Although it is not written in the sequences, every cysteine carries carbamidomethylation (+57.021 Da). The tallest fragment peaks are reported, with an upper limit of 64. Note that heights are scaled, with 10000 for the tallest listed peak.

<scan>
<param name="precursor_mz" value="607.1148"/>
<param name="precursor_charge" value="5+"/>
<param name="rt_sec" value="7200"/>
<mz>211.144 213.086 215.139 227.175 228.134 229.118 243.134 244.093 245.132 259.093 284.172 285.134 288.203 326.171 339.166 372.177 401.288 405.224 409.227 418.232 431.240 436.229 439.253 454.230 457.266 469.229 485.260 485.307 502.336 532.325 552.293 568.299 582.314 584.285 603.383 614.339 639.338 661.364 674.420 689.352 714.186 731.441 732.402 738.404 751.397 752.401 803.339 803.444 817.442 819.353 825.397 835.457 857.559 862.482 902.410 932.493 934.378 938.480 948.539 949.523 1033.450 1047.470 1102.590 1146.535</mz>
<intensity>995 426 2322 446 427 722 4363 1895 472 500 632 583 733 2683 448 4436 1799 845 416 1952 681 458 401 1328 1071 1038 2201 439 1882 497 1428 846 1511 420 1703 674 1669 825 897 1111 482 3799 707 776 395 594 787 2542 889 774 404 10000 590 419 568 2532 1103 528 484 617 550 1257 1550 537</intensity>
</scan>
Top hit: IEEIPLDQVDLDKDSEMLIPVAHFHK, 0.99
Modified residues: none
Formula: C136H215N33O43S
Error: +0.1 ppm
Protein match: Ubiquitin carboxyl-terminal hydrolase 7 (usp7, A0A8C4DH30)
Taxon: Dicentrarchus labrax
Neutral mass: 3030.538 Da
Stretches of unproven order: I1-E2, L6-Q8, V9-S15, E16-L18, H25-K26
Fragment assignments:
284.172  y2
431.240  y3
568.299  y4
639.338  y5
738.404  y6
835.457  y7
418.232  y7++
948.539  y8
661.364  y11++
243.134  b2
372.177  b3
485.260  b4
582.314  b5
938.480  b8
215.139  a2
457.266  a4
211.144  int IP
227.175  int LI
228.134  int QV
229.118  int LD
244.093  int DQ
245.132  int ML
259.093  int EE
285.134  int HF
326.171  int PLD
405.224  int PVAH
439.253  int IPLD
454.230  int PLDQ
469.229  int EEIP
552.293  int PVAHF
689.352  int PVAHFH

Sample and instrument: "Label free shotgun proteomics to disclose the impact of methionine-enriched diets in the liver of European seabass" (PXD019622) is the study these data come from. The sample was sourced from Dicentrarchus labrax. Sample conditions: material: liver; time: 85 days of feeding. Enzyme: trypsin. Instrument | Q Exactive.